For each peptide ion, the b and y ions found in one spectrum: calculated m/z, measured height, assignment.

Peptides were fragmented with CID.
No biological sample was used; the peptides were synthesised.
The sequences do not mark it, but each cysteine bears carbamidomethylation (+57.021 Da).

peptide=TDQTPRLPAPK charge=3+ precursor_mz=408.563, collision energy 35
[
x=147.113 y=1 "y1"
x=158.105 y=1 "y3(2+)"
x=206.631 y=1 "y4(2+)"
x=217.082 y=17 "b2"
x=244.166 y=3 "y2"
x=263.173 y=1 "y5(2+)"
x=315.203 y=5 "y3"
x=341.224 y=5 "y6(2+)"
x=345.140 y=2 "b3"
x=350.175 y=1 "b6(2+)"
x=389.750 y=12 "y7(2+)"
x=412.255 y=1 "y4"
x=440.274 y=17 "y8(2+)"
x=446.188 y=2 "b4"
x=455.243 y=1 "b8(2+)"
x=490.762 y=2 "b9(2+)"
x=504.303 y=100 "y9(2+)"
x=525.340 y=1 "y5"
x=539.288 y=3 "b10(2+)"
x=543.241 y=1 "b5"
x=561.817 y=56 "y10(2+)"
x=681.441 y=1 "y6"
x=699.342 y=1 "b6"
x=778.493 y=1 "y7"
x=812.426 y=1 "b7"
x=879.541 y=1 "y8"
x=909.479 y=1 "b8"
x=980.516 y=1 "b9"
]

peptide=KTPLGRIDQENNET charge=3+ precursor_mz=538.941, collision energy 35
[
x=230.150 y=4 "b2"
x=249.108 y=1 "y2"
x=249.158 y=1 "b5(2+)"
x=327.203 y=1 "b3"
x=327.208 y=1 "b6(2+)"
x=363.151 y=1 "y3"
x=383.750 y=1 "b7(2+)"
x=440.287 y=1 "b4"
x=441.264 y=8 "b8(2+)"
x=477.194 y=1 "y4"
x=497.308 y=1 "b5"
x=505.293 y=4 "b9(2+)"
x=569.814 y=7 "b10(2+)"
x=588.268 y=1 "y10(2+)"
x=606.237 y=1 "y5"
x=626.836 y=8 "b11(2+)"
x=644.810 y=1 "y11(2+)"
x=653.409 y=2 "b6"
x=683.857 y=55 "b12(2+)"
x=693.336 y=2 "y12(2+)"
x=743.860 y=1 "y13(2+)"
x=748.379 y=100 "b13(2+)"
x=766.493 y=1 "b7"
x=849.322 y=1 "y7"
x=881.520 y=1 "b8"
x=962.406 y=1 "y8"
x=1009.579 y=1 "b9"
x=1138.621 y=1 "b10"
]

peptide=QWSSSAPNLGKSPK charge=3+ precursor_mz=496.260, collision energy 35
[
x=147.113 y=1 "y1"
x=166.102 y=1 "y3(2+)"
x=230.150 y=1 "y4(2+)"
x=244.166 y=3 "y2"
x=258.661 y=2 "y5(2+)"
x=315.145 y=9 "b2"
x=315.203 y=9 "y6(2+)"
x=331.198 y=10 "y3"
x=372.224 y=2 "y7(2+)"
x=402.177 y=2 "b3"
x=420.751 y=91 "y8(2+)"
x=456.269 y=31 "y9(2+)"
x=459.293 y=5 "y4"
x=499.785 y=4 "y10(2+)"
x=516.314 y=32 "y5"
x=543.301 y=42 "y11(2+)"
x=576.241 y=1 "b5"
x=578.791 y=3 "b11(2+)"
x=586.817 y=100 "y12(2+)"
x=622.307 y=2 "b12(2+)"
x=629.398 y=52 "y6"
x=647.278 y=2 "b6"
x=670.833 y=7 "b13(2+)"
x=679.857 y=7 "y13(2+)"
x=743.441 y=8 "y7"
x=744.331 y=2 "b7"
x=840.494 y=20 "y8"
x=858.374 y=1 "b8"
x=911.531 y=1 "y9"
x=971.458 y=1 "b9"
x=998.563 y=1 "y10"
x=1028.480 y=1 "b10"
]

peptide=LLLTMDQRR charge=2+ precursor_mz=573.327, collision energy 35
[
x=175.119 y=36 "y1"
x=227.175 y=68 "b2"
x=287.656 y=2 "y4(2+)"
x=331.220 y=11 "y2"
x=340.259 y=10 "b3"
x=353.177 y=12 "y5(2+)"
x=441.307 y=27 "b4"
x=459.279 y=100 "y3"
x=460.243 y=58 "y7(2+)"
x=486.271 y=32 "b8(2+)"
x=687.375 y=35 "b6"
x=806.394 y=8 "y6"
x=815.433 y=11 "b7"
x=919.478 y=6 "y7"
x=971.534 y=39 "b8"
]

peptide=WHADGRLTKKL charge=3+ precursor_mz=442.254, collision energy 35
[
x=132.102 y=2 "y1"
x=162.576 y=1 "b2(2+)"
x=198.095 y=1 "b3(2+)"
x=245.173 y=1 "y4(2+)"
x=260.197 y=7 "y2"
x=284.119 y=1 "b5(2+)"
x=324.146 y=30 "b2"
x=362.170 y=1 "b6(2+)"
x=379.766 y=1 "y6(2+)"
x=388.292 y=1 "y3"
x=395.183 y=2 "b3"
x=408.277 y=100 "y7(2+)"
x=418.712 y=1 "b7(2+)"
x=465.790 y=4 "y8(2+)"
x=469.236 y=1 "b8(2+)"
x=489.340 y=1 "y4"
x=501.309 y=46 "y9(2+)"
x=510.210 y=32 "b4"
x=533.283 y=6 "b9(2+)"
x=567.231 y=1 "b5"
x=569.838 y=20 "y10(2+)"
x=602.424 y=1 "y5"
x=723.332 y=1 "b6"
x=815.546 y=1 "y7"
x=836.416 y=1 "b7"
x=930.573 y=1 "y8"
x=937.464 y=1 "b8"
x=1001.610 y=1 "y9"
x=1065.559 y=1 "b9"
]

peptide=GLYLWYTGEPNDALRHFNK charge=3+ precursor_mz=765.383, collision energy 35
[
x=261.156 y=7 "y2"
x=273.145 y=1 "y4(2+)"
x=334.176 y=47 "b3"
x=351.196 y=2 "y5(2+)"
x=407.738 y=1 "y6(2+)"
x=408.224 y=4 "y3"
x=443.256 y=9 "y7(2+)"
x=447.260 y=29 "b4"
x=545.283 y=13 "y4"
x=606.318 y=30 "y10(2+)"
x=633.340 y=42 "b5"
x=699.350 y=100 "y12(2+)"
x=701.384 y=22 "y5"
x=749.873 y=93 "y13(2+)"
x=796.403 y=22 "b6"
x=814.468 y=10 "y6"
x=875.433 y=11 "b15(2+)"
x=885.505 y=6 "y7"
x=897.451 y=19 "b7"
x=954.472 y=6 "b8"
x=1000.532 y=3 "y8"
x=1017.497 y=3 "b17(2+)"
x=1062.519 y=9 "y17(2+)"
x=1074.519 y=9 "b18(2+)"
x=1083.515 y=10 "b9"
x=1114.575 y=3 "y9"
x=1180.567 y=1 "b10"
x=1211.628 y=2 "y10"
x=1294.610 y=1 "b11"
x=1340.671 y=1 "y11"
x=1397.692 y=1 "y12"
x=1409.637 y=1 "b12"
]

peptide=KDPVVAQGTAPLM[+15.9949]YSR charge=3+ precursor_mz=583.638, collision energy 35
[
x=171.095 y=1 "b3(2+)"
x=175.119 y=1 "y1"
x=213.111 y=1 "y3(2+)"
x=244.129 y=2 "b2"
x=262.151 y=2 "y2"
x=270.163 y=1 "b5(2+)"
x=286.628 y=1 "y4(2+)"
x=305.682 y=2 "b6(2+)"
x=341.182 y=1 "b3"
x=343.171 y=1 "y5(2+)"
x=369.711 y=2 "b7(2+)"
x=391.697 y=39 "y6(2+)"
x=398.222 y=3 "b8(2+)"
x=425.214 y=7 "y3"
x=427.215 y=9 "y7(2+)"
x=440.250 y=10 "b4"
x=448.745 y=11 "b9(2+)"
x=477.739 y=4 "y8(2+)"
x=484.264 y=49 "b10(2+)"
x=506.250 y=7 "y9(2+)"
x=532.790 y=1 "b11(2+)"
x=539.319 y=11 "b5"
x=570.279 y=4 "y10(2+)"
x=572.250 y=30 "y4"
x=589.332 y=1 "b12(2+)"
x=605.798 y=7 "y11(2+)"
x=610.356 y=7 "b6"
x=655.332 y=2 "y12(2+)"
x=662.850 y=4 "b13(2+)"
x=685.334 y=3 "y5"
x=704.866 y=1 "y13(2+)"
x=738.414 y=7 "b7"
x=744.382 y=25 "b14(2+)"
x=753.393 y=2 "y14(2+)"
x=782.387 y=100 "y6"
x=787.898 y=3 "b15(2+)"
x=795.436 y=3 "b8"
x=810.906 y=1 "y15(2+)"
x=853.424 y=8 "y7"
x=896.484 y=4 "b9"
x=954.471 y=2 "y8"
x=967.521 y=14 "b10"
x=1011.493 y=4 "y9"
x=1064.573 y=1 "b11"
x=1177.658 y=1 "b12"
x=1324.693 y=1 "b13"
]

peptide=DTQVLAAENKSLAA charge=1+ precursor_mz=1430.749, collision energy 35
[
x=444.209 y=4 "b4"
x=489.303 y=5 "y5"
x=557.293 y=7 "b5"
x=603.346 y=15 "y6"
x=628.330 y=18 "b6"
x=699.367 y=29 "b7"
x=732.389 y=12 "y7"
x=803.426 y=14 "y8"
x=828.410 y=34 "b8"
x=874.463 y=15 "y9"
x=942.453 y=14 "b9"
x=987.547 y=13 "y10"
x=1070.548 y=9 "b10"
x=1086.615 y=6 "y11"
x=1157.580 y=71 "b11"
x=1214.674 y=3 "y12"
x=1270.664 y=96 "b12"
x=1315.722 y=32 "y13"
x=1341.701 y=100 "b13"
]

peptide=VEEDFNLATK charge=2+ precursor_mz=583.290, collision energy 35
[
x=229.118 y=38 "b2"
x=248.160 y=6 "y2"
x=319.198 y=10 "y3"
x=347.200 y=1 "y6(2+)"
x=358.161 y=8 "b3"
x=404.714 y=1 "y7(2+)"
x=432.282 y=9 "y4"
x=469.235 y=6 "y8(2+)"
x=473.188 y=17 "b4"
x=533.756 y=9 "y9(2+)"
x=546.325 y=17 "y5"
x=620.256 y=5 "b5"
x=693.393 y=24 "y6"
x=734.299 y=3 "b6"
x=808.420 y=28 "y7"
x=847.383 y=5 "b7"
x=918.420 y=5 "b8"
x=937.463 y=100 "y8"
x=1019.468 y=4 "b9"
x=1066.505 y=7 "y9"
]

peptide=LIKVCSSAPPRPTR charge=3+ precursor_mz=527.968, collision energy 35
[
x=175.119 y=2 "y1"
x=178.139 y=1 "b3(2+)"
x=187.113 y=1 "y3(2+)"
x=227.175 y=3 "b2"
x=265.164 y=1 "y4(2+)"
x=276.167 y=1 "y2"
x=313.690 y=1 "y5(2+)"
x=351.204 y=1 "b6(2+)"
x=355.270 y=4 "b3"
x=362.217 y=5 "y6(2+)"
x=373.219 y=2 "y3"
x=397.735 y=2 "y7(2+)"
x=430.239 y=1 "b8(2+)"
x=441.251 y=3 "y8(2+)"
x=454.339 y=13 "b4"
x=478.765 y=2 "b9(2+)"
x=484.767 y=8 "y9(2+)"
x=564.783 y=43 "y10(2+)"
x=605.342 y=2 "b11(2+)"
x=614.317 y=58 "y11(2+)"
x=614.369 y=58 "b5"
x=626.373 y=2 "y5"
x=653.869 y=6 "b12(2+)"
x=678.364 y=100 "y12(2+)"
x=701.401 y=1 "b6"
x=704.392 y=2 "b13(2+)"
x=723.426 y=1 "y6"
x=734.906 y=5 "y13(2+)"
x=788.433 y=1 "b7"
x=794.463 y=1 "y7"
x=859.471 y=1 "b8"
x=881.495 y=2 "y8"
x=956.523 y=1 "b9"
x=968.527 y=1 "y9"
x=1053.576 y=1 "b10"
]

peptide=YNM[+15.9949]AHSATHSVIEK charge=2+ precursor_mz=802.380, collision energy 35
[
x=276.155 y=8 "y2"
x=278.114 y=5 "b2"
x=389.239 y=6 "y3"
x=425.149 y=6 "b3"
x=486.261 y=1 "y9(2+)"
x=488.308 y=7 "y4"
x=496.186 y=9 "b4"
x=515.214 y=1 "b9(2+)"
x=554.791 y=9 "y10(2+)"
x=558.730 y=10 "b10(2+)"
x=575.340 y=34 "y5"
x=608.264 y=26 "b11(2+)"
x=633.245 y=25 "b5"
x=663.827 y=21 "y12(2+)"
x=664.806 y=19 "b12(2+)"
x=712.399 y=39 "y6"
x=720.277 y=29 "b6"
x=720.849 y=30 "y13(2+)"
x=729.328 y=100 "b13(2+)"
x=791.314 y=4 "b7"
x=813.446 y=14 "y7"
x=884.484 y=29 "y8"
x=892.362 y=11 "b8"
x=971.516 y=55 "y9"
x=1029.421 y=18 "b9"
x=1108.575 y=47 "y10"
x=1116.453 y=3 "b10"
x=1179.612 y=26 "y11"
x=1215.521 y=30 "b11"
x=1328.605 y=42 "b12"
x=1457.648 y=2 "b13"
]

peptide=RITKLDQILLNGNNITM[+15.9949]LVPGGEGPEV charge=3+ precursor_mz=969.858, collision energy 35
[
x=344.182 y=1 "y3"
x=371.240 y=1 "b3"
x=401.203 y=2 "y4"
x=428.256 y=1 "b7(2+)"
x=484.798 y=1 "b8(2+)"
x=499.335 y=1 "b4"
x=530.246 y=1 "y5"
x=541.340 y=3 "b9(2+)"
x=587.267 y=1 "y6"
x=597.882 y=6 "b10(2+)"
x=612.419 y=1 "b5"
x=644.289 y=1 "y7"
x=654.904 y=2 "b11(2+)"
x=683.414 y=1 "b12(2+)"
x=727.446 y=2 "b6"
x=740.436 y=2 "b13(2+)"
x=741.341 y=62 "y8"
x=797.457 y=2 "b14(2+)"
x=840.410 y=6 "y9"
x=853.999 y=3 "b15(2+)"
x=855.505 y=2 "b7"
x=904.523 y=2 "b16(2+)"
x=953.494 y=5 "y10"
x=978.041 y=1 "b17(2+)"
x=1081.673 y=1 "b9"
x=1084.117 y=100 "b19(2+)"
x=1100.529 y=1 "y11"
x=1161.154 y=1 "b21(2+)"
x=1194.757 y=2 "b10"
x=1201.577 y=2 "y12"
x=1254.186 y=7 "b23(2+)"
x=1269.168 y=2 "y24(2+)"
x=1308.800 y=1 "b11"
x=1314.661 y=1 "y13"
x=1319.691 y=1 "y25(2+)"
x=1331.223 y=1 "b25(2+)"
x=1365.821 y=1 "b12"
x=1395.745 y=1 "b26(2+)"
x=1428.704 y=1 "y14"
x=1479.864 y=1 "b13"
x=1542.747 y=1 "y15"
x=1599.768 y=1 "y16"
x=1706.991 y=1 "b15"
x=1713.811 y=1 "y17"
x=1826.895 y=1 "y18"
x=1939.979 y=1 "y19"
]

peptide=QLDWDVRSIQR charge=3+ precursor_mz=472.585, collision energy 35
[
x=152.092 y=1 "y2(2+)"
x=175.119 y=1 "y1"
x=242.150 y=2 "b2"
x=252.150 y=1 "y4(2+)"
x=303.178 y=7 "y2"
x=330.201 y=10 "y5(2+)"
x=357.177 y=1 "b3"
x=379.735 y=100 "y6(2+)"
x=416.262 y=1 "y3"
x=437.249 y=40 "y7(2+)"
x=503.294 y=3 "y4"
x=530.288 y=20 "y8(2+)"
x=543.256 y=1 "b4"
x=557.288 y=1 "b9(2+)"
x=587.802 y=16 "y9(2+)"
x=644.344 y=2 "y10(2+)"
x=658.283 y=10 "b5"
x=659.395 y=7 "y5"
x=757.352 y=1 "b6"
x=758.463 y=1 "y6"
]